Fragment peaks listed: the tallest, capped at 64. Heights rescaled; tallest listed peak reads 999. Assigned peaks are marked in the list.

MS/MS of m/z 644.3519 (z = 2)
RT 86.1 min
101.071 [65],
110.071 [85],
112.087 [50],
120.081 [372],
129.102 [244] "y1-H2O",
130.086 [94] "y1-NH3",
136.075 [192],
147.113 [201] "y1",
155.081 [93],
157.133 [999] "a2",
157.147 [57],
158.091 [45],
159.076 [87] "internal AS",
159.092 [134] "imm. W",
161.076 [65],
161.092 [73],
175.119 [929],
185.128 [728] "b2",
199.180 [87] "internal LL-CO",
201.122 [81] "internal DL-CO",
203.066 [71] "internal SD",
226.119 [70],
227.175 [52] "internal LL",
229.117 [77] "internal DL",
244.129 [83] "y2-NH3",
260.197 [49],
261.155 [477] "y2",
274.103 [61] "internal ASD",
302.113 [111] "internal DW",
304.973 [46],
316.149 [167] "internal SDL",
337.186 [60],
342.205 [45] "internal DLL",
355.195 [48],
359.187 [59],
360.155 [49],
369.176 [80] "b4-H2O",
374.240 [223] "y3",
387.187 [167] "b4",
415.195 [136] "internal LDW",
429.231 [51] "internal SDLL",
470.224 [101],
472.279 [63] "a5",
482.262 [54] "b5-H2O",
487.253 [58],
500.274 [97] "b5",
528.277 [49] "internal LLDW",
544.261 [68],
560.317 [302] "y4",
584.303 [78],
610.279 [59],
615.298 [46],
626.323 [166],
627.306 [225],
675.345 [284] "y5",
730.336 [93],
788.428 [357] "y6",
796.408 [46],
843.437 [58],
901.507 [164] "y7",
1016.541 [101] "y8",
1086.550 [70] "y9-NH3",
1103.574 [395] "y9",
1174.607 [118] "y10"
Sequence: LASDLLDWINK
Probability correct: 0.99
Elemental formula: C59H94N14O18
Precursor error: +1.7 ppm
Share of listed intensity explained: 66%
Bonds covered: 10 of 10
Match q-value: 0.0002
Neutral mass: 1286.689 Da

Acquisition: The proteins underwent trypsin digestion. Instrument: Q Exactive HF-X; fragmentation: HCD.